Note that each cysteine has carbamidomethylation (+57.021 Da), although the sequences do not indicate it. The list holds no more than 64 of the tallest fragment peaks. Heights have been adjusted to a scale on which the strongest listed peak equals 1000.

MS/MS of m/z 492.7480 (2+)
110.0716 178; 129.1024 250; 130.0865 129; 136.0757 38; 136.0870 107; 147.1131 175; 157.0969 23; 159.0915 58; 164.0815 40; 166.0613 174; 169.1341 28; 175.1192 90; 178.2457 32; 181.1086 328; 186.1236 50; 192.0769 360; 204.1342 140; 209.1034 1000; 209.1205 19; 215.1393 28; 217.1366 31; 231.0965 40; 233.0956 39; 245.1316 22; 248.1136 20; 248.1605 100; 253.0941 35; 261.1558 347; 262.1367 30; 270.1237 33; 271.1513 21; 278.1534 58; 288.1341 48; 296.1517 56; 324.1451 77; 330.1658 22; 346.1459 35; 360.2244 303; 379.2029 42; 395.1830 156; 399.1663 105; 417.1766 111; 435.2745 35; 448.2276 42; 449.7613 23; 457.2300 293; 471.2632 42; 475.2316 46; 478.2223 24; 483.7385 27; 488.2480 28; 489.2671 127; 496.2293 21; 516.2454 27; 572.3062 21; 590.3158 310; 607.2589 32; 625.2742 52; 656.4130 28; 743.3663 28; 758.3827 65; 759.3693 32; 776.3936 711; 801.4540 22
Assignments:
209.1034	b2
776.3936	y7
261.1558	y3
181.1086	a2
590.3158	y6
360.2244	y4
457.2300	y8^2
129.1024	y1-H2O
110.0716	Imm-H
147.1131	y1
395.1830	b3
204.1342	y2
130.0865	y1-NH3
489.2671	y5
417.1766	int. WTE
399.1663	int. WTE-H2O
324.1451	int. HW
758.3827	y7-H2O
159.0915	Imm-W
296.1517	int. HW-CO
625.2742	b5
186.1236	y2-H2O
288.1341	int. WT
448.2276	y8-H2O^2
231.0965	int. TE
270.1237	int. WT-H2O
759.3693	y7-NH3
607.2589	b5-H2O
516.2454	int. WTEV
483.7385	parent-H2O^2
478.2223	b4-H2O
157.0969	int. VG
330.1658	int. TEV
572.3062	y6-H2O
496.2293	b4
Potential peptides:
1. AHWTEVGGK (confidence 99%)
PTMs: none
Calculated mass: 983.4825 Da
Bond coverage: 8 of 8

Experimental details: organism=Moorella thermoacetica ATCC 39073. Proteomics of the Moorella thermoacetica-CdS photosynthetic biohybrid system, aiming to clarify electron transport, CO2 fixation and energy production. Recorded for this sample: strain: ATCC 39073. The digestion used trypsin. MS/MS on Orbitrap Fusion Lumos, fragmentation by HCD.